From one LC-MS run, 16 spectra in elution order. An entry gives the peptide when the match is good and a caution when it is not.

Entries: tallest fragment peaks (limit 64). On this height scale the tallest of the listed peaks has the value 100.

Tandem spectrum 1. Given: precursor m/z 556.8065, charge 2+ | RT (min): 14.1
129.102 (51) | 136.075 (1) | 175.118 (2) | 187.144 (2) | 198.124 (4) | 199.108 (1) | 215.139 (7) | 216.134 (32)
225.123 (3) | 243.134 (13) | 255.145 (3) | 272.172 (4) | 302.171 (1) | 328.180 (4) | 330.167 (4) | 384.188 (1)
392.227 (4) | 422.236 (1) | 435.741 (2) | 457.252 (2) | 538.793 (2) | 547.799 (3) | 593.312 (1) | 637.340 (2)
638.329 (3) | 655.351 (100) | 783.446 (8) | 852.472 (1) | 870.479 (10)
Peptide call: [+27.9949]-TISKPTGQPR (confidence 0.90)
Peaks accounted for:
ion	m/z
y(1)	175.12
y(2)	272.17
y(4)	457.25
y(6)	655.35
y(6)++	328.18
y(7)	783.45
y(7)++	392.23
y(8)	870.48
y(8)++	435.74
b(2)	243.13
b(3)	330.17
y(2)-NH3	255.15
y(6)-H2O	637.34
y(6)-NH3	638.33
y(8)-H2O	852.47
b(2)-H2O	225.12
a(2)	215.14
a(3)	302.17
p-H2O++	547.80
int. SK-H2O	198.12
int. PT	199.11
int. SK	216.13
int. PTGQ	384.19

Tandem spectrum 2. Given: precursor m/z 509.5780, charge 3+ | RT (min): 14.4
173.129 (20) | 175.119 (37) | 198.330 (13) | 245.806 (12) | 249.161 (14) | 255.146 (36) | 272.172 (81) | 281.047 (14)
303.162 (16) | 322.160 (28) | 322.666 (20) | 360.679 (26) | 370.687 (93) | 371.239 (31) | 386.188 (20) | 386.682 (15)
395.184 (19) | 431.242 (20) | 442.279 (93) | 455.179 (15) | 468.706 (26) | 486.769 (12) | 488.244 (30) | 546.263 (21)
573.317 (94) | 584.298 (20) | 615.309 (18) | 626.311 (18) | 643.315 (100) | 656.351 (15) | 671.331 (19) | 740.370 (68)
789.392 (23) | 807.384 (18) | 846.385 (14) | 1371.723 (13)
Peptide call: SAHHSLSSM[+15.9949]MAVPR (confidence 0.95)
Peaks accounted for:
ion	m/z
y(1)	175.12
y(2)	272.17
y(3)	371.24
y(4)	442.28
y(5)	573.32
b(7)++	360.68
b(8)	807.38
y(2)-NH3	255.15
b(6)-H2O	615.31
b(8)-H2O++	395.18
b(9)-H2O++	468.71
p-CH4SO+++	488.24

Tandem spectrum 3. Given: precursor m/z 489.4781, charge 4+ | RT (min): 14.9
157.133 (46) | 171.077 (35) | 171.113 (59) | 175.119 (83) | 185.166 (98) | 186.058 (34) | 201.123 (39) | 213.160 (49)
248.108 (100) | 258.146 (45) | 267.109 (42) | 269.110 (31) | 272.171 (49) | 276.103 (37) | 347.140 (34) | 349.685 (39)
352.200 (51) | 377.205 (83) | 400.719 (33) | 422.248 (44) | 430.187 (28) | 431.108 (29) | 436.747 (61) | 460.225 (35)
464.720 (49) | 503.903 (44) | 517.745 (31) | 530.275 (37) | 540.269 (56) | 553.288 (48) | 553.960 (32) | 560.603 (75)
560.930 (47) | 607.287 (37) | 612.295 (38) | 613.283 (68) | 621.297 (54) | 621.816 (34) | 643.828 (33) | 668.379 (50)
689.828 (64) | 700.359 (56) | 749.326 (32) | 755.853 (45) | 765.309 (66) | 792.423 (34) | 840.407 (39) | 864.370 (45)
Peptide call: TC[+71.0371]AVMHEALHNHYTEK (confidence 0.99)
Peaks accounted for:
ion	m/z
y(3)	377.21
y(4)	540.27
y(7)++	464.72
y(10)++	621.30
y(11)++	689.83
y(11)+++	460.23
y(12)+++	503.90
y(14)++	840.41
y(14)+++	560.60
b(2)	276.10
b(3)	347.14
y(2)-H2O	258.15
y(10)-H2O++	612.30
a(2)	248.11

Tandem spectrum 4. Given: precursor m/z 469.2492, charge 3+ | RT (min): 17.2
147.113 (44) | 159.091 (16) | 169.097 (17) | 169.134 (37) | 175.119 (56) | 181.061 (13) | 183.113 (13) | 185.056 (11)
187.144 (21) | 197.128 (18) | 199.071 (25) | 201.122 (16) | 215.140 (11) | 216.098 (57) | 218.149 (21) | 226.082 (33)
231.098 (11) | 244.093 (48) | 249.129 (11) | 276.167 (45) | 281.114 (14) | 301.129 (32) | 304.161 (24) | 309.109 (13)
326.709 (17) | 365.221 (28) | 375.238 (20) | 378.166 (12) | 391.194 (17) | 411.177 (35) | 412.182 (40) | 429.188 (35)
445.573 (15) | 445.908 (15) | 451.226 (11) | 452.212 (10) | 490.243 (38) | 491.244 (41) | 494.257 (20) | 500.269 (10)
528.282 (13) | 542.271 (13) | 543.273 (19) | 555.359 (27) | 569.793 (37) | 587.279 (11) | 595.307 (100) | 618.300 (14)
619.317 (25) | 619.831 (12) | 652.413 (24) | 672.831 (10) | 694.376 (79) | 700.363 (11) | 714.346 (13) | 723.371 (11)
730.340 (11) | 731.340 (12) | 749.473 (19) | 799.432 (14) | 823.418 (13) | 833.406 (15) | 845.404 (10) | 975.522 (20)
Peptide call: APVYAGYRPHFK (confidence 0.55)
Peaks accounted for:
ion	m/z
y(1)	147.11
y(9)++	569.79
y(10)++	619.32
y(11)+++	445.57
b(2)	169.10
y(11)+++ isotope	445.91

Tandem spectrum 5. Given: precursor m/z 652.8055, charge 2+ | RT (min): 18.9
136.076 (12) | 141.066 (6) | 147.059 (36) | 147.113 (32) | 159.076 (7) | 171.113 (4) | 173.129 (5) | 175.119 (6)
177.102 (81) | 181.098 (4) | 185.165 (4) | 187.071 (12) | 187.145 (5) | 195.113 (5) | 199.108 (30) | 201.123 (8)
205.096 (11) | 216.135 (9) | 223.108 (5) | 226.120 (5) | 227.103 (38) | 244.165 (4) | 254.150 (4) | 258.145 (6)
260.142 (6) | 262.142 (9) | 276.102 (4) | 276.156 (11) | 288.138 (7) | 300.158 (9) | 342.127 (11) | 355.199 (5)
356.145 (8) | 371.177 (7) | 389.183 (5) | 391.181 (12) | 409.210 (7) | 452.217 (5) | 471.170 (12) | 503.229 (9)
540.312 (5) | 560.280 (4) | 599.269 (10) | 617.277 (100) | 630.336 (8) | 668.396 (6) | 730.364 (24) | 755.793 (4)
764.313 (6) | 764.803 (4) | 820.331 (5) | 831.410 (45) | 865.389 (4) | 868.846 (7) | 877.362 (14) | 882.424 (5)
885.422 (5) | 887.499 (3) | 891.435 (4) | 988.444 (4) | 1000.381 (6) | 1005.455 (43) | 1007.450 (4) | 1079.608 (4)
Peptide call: ADIC[+71.0371]TLPEDEK (confidence 0.99)
Peaks accounted for:
ion	m/z
y(1)	147.11
y(2)	276.16
y(3)	391.18
y(5)	617.28
y(6)	730.36
y(7)	831.41
y(8)	1005.46
y(8)++	503.23
b(2)	187.07
b(3)	300.16
y(2)-H2O	258.15
y(5)-H2O	599.27
a(2)	159.08
int. PE-CO	199.11
int. PE	227.10
int. IC[+71.0371]-CO	260.14
int. C[+71.0371]T	276.10
int. IC[+71.0371]	288.14
int. PED	342.13
int. IC[+71.0371]T-H2O	371.18
int. IC[+71.0371]T	389.18
int. PEDE	471.17

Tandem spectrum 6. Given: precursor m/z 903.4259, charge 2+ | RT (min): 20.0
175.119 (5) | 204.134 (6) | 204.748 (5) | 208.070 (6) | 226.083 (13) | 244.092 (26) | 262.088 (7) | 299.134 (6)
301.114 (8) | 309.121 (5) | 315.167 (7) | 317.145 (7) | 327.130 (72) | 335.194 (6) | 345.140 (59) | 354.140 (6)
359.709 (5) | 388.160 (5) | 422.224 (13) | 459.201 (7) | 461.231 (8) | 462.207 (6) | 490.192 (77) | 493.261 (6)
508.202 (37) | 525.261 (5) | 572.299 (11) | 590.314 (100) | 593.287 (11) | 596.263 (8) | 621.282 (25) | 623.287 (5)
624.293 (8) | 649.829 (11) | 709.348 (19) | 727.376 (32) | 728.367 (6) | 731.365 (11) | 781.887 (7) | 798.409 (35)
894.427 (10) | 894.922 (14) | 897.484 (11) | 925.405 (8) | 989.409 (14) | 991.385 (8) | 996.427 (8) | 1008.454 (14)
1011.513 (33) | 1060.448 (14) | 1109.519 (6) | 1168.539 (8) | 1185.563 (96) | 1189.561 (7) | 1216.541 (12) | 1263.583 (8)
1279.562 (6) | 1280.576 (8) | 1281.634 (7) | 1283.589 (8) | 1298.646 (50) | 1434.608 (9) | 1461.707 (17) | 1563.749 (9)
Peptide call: [+27.9949]-SQTYIC[+71.0371]NVAHPASSTK (confidence 0.90)
Peaks accounted for:
ion	m/z
y(3)	335.19
y(4)	422.22
y(5)	493.26
y(6)	590.31
y(7)	727.38
y(8)	798.41
y(9)	897.48
y(10)	1011.51
y(11)	1185.56
y(11)++	593.29
y(12)	1298.65
y(12)++	649.83
y(13)	1461.71
y(13)++	731.37
y(14)++	781.89
b(2)	244.09
b(3)	345.14
b(4)	508.20
b(5)	621.28
b(8)	1008.45
b(10)	1216.54
y(6)-H2O	572.30
y(11)-NH3	1168.54
y(12)-NH3	1281.63
b(2)-H2O	226.08
b(3)-H2O	327.13
b(4)-H2O	490.19
a(3)	317.15
p-H2O++	894.43
p-NH3++	894.92
int. C[+71.0371]NVA	459.20

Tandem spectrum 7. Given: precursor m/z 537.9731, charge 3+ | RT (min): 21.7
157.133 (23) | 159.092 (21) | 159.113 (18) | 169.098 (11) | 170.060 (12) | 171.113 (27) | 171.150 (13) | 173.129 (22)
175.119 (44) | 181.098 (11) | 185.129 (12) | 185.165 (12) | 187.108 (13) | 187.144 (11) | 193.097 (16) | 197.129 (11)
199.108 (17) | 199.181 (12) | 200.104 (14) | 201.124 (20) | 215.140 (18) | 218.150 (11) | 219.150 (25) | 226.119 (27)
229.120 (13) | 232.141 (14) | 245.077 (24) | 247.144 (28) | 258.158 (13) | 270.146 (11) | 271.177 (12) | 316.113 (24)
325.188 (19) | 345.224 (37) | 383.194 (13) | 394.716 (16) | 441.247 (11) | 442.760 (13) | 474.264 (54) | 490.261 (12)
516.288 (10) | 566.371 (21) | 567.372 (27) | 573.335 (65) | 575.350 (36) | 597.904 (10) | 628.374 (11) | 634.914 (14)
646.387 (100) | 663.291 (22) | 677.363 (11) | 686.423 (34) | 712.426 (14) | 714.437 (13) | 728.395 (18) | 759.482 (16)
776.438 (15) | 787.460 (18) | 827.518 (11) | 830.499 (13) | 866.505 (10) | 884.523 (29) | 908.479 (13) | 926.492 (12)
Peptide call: KAP[+15.9949]QVSTPTLVEIGR (confidence 0.70)
Peaks accounted for:
ion	m/z
y(1)	175.12
y(2)	232.14
y(3)	345.22
y(4)	474.26
y(5)	573.34
y(6)	686.42
y(7)	787.46
y(8)	884.52
y(8)++	442.76
b(4)	441.25
b(7)	728.40
b(9)	926.49
y(4)-NH3++	229.12
y(8)-H2O	866.51
b(9)-H2O	908.48

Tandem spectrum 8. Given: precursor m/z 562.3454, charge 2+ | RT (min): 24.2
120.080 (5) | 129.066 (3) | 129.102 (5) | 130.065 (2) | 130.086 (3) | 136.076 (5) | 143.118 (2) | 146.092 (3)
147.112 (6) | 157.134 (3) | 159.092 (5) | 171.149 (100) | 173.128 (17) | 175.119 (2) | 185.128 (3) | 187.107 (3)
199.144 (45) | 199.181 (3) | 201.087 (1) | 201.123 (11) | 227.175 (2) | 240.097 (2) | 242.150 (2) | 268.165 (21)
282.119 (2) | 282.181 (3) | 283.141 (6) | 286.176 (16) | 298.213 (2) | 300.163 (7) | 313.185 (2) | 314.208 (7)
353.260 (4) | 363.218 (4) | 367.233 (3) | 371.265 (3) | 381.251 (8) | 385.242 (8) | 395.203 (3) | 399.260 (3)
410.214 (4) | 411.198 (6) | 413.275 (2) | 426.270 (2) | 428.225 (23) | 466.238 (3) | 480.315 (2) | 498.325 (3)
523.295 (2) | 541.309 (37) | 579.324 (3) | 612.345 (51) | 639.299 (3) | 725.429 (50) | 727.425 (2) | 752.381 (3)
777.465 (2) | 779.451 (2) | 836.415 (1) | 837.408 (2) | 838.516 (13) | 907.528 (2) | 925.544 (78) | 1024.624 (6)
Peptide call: VVSILAIQH[+15.9949]K (confidence 0.90)
Peaks accounted for:
ion	m/z
y(1)	147.11
y(2)	300.16
y(3)	428.23
y(4)	541.31
y(5)	612.35
y(6)	725.43
y(6)++	363.22
y(7)	838.52
y(8)	925.54
b(2)	199.14
b(3)	286.18
b(4)	399.26
y(1)-H2O	129.10
y(1)-NH3	130.09
y(2)-NH3	283.14
y(3)-H2O	410.21
y(3)-NH3	411.20
y(4)-H2O	523.30
y(8)-H2O	907.53
b(3)-H2O	268.17
b(4)-H2O	381.25
a(2)	171.15
a(4)	371.27
int. LA-CO	157.13
int. SI-CO	173.13
int. LA	185.13
int. VS	187.11
int. IL-CO	199.18
int. SI	201.12
int. IL	227.18
int. IQ	242.15
int. QH[+15.9949]	282.12
int. ILA	298.21
int. AIQ	313.19
int. SIL	314.21
int. SILA	385.24
int. IQH[+15.9949]	395.20
int. VSIL	413.28
int. LAIQ	426.27
int. AIQH[+15.9949]	466.24

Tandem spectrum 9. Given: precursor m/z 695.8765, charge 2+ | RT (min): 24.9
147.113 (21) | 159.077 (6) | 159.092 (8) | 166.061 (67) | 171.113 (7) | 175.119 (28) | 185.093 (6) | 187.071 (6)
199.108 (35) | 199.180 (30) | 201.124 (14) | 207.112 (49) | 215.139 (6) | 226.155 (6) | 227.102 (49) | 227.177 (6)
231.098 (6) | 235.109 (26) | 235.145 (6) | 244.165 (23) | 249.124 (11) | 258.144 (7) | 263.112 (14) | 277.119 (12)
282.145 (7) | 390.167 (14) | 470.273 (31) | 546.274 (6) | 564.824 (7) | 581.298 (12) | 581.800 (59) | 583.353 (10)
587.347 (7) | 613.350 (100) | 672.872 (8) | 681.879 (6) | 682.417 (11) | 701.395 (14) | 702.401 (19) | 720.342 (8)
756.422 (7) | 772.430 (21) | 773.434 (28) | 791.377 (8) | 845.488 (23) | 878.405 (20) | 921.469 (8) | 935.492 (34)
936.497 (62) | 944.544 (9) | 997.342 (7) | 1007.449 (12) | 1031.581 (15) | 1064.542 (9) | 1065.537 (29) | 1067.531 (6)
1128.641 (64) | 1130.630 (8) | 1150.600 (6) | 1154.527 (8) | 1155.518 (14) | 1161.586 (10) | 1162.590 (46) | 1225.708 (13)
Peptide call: [+27.9949]-HPPSVYVLPPTR (confidence 0.70)
Peaks accounted for:
ion	m/z
y(1)	175.12
y(4)	470.27
y(5)	583.35
y(6)	682.42
y(7)	845.49
y(8)	944.54
y(9)	1031.58
y(10)	1128.64
y(10)++	564.82
y(11)	1225.71
y(11)++	613.35
b(1)	166.06
b(2)	263.11
b(5)	546.27
b(8)	921.47
int. PPS	282.15

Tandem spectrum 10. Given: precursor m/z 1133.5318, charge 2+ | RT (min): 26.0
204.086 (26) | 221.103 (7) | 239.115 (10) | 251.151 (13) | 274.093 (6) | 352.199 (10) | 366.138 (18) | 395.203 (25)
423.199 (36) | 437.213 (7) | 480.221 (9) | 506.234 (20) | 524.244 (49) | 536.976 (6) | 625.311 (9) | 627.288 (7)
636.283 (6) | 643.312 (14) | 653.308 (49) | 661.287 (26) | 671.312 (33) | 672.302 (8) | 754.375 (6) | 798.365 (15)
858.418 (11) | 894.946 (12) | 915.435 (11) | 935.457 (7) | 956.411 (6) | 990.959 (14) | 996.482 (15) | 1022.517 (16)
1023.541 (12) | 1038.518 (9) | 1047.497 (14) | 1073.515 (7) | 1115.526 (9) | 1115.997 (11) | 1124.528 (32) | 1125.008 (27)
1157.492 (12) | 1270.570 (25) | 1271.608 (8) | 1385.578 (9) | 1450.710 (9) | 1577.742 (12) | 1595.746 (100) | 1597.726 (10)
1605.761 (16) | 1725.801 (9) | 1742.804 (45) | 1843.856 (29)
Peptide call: GDIHTFPLDLSNSAHHSLSSM (confidence 0.99)
Peaks accounted for:
ion	m/z
y(4)	437.21
y(6)	661.29
y(7)	798.37
y(9)	956.41
y(11)	1157.49
y(12)	1270.57
y(15)	1595.75
y(17)	1843.86
y(18)++	990.96
y(19)++	1047.50
b(4)	423.20
b(5)	524.24
b(6)	671.31
b(9)	996.48
b(15)	1605.76
b(16)	1742.80
b(17)++	915.44
y(12)-NH3++	627.29
y(15)-H2O	1577.74
y(19)-H2O++	1038.52
b(5)-H2O	506.23
b(6)-H2O	653.31
b(14)-H2O	1450.71
b(16)-NH3	1725.80
a(4)	395.20
p-H2O++	1124.53
p-NH3++	1125.01
int. HT-H2O	221.10
int. HT	239.12
int. IH	251.15
int. IHT	352.20

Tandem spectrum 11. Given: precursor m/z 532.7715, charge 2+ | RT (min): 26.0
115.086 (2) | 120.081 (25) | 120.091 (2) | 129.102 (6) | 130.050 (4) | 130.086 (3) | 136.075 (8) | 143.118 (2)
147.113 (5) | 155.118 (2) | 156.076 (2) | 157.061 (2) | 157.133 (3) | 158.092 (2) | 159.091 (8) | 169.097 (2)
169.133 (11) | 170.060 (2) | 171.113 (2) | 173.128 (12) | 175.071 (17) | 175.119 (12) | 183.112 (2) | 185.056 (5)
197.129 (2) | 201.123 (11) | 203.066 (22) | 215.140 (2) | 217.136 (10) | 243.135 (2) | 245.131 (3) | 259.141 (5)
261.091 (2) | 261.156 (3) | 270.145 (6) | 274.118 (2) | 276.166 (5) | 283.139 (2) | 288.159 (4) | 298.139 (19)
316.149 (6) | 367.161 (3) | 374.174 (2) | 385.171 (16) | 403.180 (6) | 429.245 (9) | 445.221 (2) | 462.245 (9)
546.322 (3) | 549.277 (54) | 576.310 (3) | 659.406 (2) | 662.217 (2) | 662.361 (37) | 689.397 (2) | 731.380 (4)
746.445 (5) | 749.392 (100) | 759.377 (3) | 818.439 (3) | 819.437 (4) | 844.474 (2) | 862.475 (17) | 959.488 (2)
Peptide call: DSLSISWTR (confidence 0.99)
Peaks accounted for:
ion	m/z
y(1)	175.12
y(2)	276.17
y(3)	462.25
y(4)	549.28
y(5)	662.36
y(6)	749.39
y(7)	862.48
b(2)	203.07
b(3)	316.15
b(4)	403.18
y(1)-NH3	158.09
y(2)-NH3	259.14
y(3)-NH3	445.22
y(6)-H2O	731.38
y(7)-H2O	844.47
b(2)-H2O	185.06
b(3)-H2O	298.14
b(4)-H2O	385.17
a(2)	175.07
int. SL-CO	173.13
int. SL-H2O	183.11
int. SL	201.12
int. SW	274.12
immonium W	159.09

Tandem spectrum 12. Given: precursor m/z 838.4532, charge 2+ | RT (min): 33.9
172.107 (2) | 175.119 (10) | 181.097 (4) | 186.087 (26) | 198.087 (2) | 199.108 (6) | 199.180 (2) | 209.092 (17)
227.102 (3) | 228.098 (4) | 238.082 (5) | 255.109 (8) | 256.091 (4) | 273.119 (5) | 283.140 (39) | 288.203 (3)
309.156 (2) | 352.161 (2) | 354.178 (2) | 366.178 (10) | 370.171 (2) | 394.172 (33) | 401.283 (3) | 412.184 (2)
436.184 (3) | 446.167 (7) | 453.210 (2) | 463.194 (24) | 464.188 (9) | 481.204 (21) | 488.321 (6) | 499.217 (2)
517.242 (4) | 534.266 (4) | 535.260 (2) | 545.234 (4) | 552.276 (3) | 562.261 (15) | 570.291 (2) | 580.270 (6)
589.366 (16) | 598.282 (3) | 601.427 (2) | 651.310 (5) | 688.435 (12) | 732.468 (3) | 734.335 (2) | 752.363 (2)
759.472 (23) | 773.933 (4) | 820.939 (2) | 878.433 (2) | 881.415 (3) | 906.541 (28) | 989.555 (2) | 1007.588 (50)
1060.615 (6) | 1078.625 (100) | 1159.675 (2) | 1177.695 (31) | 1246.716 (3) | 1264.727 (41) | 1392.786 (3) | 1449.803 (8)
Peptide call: EPGQSVATFAVTSLLR (confidence 0.75)
Peaks accounted for:
ion	m/z
y(1)	175.12
y(2)	288.20
y(3)	401.28
y(4)	488.32
y(5)	589.37
y(6)	688.44
y(7)	759.47
y(8)	906.54
y(9)	1007.59
y(10)	1078.63
y(11)	1177.70
y(12)	1264.73
y(13)	1392.79
y(14)	1449.80
y(15)++	773.93
b(2)	227.10
b(4)	412.18
b(5)	499.22
b(6)	598.28
y(10)-H2O	1060.62
y(11)-H2O	1159.68
y(12)-H2O	1246.72
b(2)-H2O	209.09
b(4)-H2O	394.17
b(5)-H2O	481.20
b(6)-H2O	580.27
b(7)-H2O	651.31
b(8)-H2O	752.36
a(2)	199.11
a(6)	570.29
int. GQ	186.09
int. GQS-H2O	255.11
int. GQS	273.12
int. PGQ	283.14
int. PGQS	370.17

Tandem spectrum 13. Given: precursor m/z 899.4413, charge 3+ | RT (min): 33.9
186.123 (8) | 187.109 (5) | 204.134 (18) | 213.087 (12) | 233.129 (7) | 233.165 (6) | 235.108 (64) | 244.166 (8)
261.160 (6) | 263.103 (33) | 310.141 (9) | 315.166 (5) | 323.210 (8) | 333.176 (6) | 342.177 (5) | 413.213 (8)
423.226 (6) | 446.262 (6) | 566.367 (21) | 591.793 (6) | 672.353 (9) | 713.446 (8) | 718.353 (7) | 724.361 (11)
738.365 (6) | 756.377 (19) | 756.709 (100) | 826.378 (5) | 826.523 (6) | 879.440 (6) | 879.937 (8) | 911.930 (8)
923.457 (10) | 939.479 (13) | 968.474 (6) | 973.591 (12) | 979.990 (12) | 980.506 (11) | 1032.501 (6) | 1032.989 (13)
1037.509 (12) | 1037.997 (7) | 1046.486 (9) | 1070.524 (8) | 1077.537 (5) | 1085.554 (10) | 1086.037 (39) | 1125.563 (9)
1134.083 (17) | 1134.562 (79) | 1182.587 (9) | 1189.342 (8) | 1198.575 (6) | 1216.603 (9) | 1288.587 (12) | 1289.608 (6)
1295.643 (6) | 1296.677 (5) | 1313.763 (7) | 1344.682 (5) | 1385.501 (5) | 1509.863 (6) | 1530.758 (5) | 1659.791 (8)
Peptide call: SVD[-18.0106]GKEDLIWGLLNQAQEHFGTEK (confidence 0.20); or SVDGKED[-18.0106]LIWGLLNQAQEHFGTEK (confidence 0.15)
These differ only in where the modification sits.
Peaks accounted for, assuming the first:
ion	m/z
y(6)	718.35
y(9)	1046.49
y(11)	1288.59
y(15)++	879.44
b(2)	187.11
b(8)	826.38
b(9)	939.48
b(10)	1125.56
b(11)	1182.59
b(11)++	591.79
b(12)	1295.64
y(21)-NH3++	1198.58
y(15)++ isotope	879.94

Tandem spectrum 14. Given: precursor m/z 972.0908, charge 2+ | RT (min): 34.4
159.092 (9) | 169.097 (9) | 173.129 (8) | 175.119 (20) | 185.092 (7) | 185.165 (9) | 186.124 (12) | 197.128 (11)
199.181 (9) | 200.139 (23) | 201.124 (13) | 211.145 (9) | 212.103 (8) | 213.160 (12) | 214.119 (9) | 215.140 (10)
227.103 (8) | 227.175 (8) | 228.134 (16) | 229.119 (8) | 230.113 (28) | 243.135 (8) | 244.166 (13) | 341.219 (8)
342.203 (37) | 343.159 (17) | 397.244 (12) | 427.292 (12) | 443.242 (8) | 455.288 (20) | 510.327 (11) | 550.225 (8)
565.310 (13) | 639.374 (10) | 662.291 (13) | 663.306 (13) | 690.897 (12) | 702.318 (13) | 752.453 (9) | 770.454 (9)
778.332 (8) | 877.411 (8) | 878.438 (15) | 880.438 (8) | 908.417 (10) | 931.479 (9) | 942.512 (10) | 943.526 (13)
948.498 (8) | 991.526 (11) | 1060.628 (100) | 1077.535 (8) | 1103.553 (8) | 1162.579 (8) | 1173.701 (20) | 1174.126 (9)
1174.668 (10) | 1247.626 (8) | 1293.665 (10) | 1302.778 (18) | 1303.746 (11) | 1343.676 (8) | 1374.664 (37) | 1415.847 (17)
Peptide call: ITISLLEIPLAATHPVVR (confidence 0.90)
Peaks accounted for:
ion	m/z
y(1)	175.12
y(10)	1060.63
y(11)	1173.70
y(12)	1302.78
y(13)	1415.85
b(2)	215.14
b(7)	770.45
b(2)-H2O	197.13
b(4)-H2O	397.24
b(5)-H2O	510.33
b(7)-H2O	752.45
int. ISLL	427.29

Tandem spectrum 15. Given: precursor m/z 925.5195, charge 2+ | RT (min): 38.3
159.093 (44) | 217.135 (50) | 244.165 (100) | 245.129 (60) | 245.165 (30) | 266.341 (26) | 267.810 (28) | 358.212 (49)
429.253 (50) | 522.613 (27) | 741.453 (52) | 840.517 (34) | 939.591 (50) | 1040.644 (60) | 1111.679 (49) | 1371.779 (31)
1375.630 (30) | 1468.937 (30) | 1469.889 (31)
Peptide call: ESHPFLPTVVDGVLLPK with an M+2 precursor (confidence 0.70)
Peaks accounted for:
ion	m/z
y(2)	244.17
y(7)	741.45
y(8)	840.52
y(9)	939.59
y(10)	1040.64
int. PFL	358.21

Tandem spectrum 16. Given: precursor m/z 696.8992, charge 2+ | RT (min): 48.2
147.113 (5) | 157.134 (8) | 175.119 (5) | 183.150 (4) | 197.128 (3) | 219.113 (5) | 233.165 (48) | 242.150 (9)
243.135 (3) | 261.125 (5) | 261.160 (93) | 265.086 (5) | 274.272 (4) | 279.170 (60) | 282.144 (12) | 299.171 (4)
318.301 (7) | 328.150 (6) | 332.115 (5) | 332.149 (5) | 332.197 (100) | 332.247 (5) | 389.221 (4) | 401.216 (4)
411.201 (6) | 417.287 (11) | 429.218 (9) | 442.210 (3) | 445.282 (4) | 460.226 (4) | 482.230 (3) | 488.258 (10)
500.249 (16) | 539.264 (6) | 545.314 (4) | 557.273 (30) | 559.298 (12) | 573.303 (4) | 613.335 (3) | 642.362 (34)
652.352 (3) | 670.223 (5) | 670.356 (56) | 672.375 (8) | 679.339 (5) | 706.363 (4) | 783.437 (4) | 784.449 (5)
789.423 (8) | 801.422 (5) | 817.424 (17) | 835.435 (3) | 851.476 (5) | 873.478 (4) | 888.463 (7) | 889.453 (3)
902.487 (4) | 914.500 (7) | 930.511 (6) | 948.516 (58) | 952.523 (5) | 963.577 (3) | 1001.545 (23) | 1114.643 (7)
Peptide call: IFAIPPSFAGIFL (confidence 0.99)
Peaks accounted for:
ion	m/z
y(2)	279.17
y(8)	851.48
y(9)	948.52
b(2)	261.16
b(3)	332.20
b(4)	445.28
b(8)	873.48
b(10)	1001.55
b(11)	1114.64
y(9)-H2O	930.51
a(2)	233.17
a(4)	417.29
int. FA	219.11
int. AGI	242.15
int. PPS	282.14
int. FAGI	389.22
int. PPSFA	500.25
int. PPSFAG	557.27
int. PSFAGI	573.30

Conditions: Proteins were subjected to digestion with trypsin. The measurements used Orbitrap Exploris 240 as the mass spectrometer and HCD for fragmentation.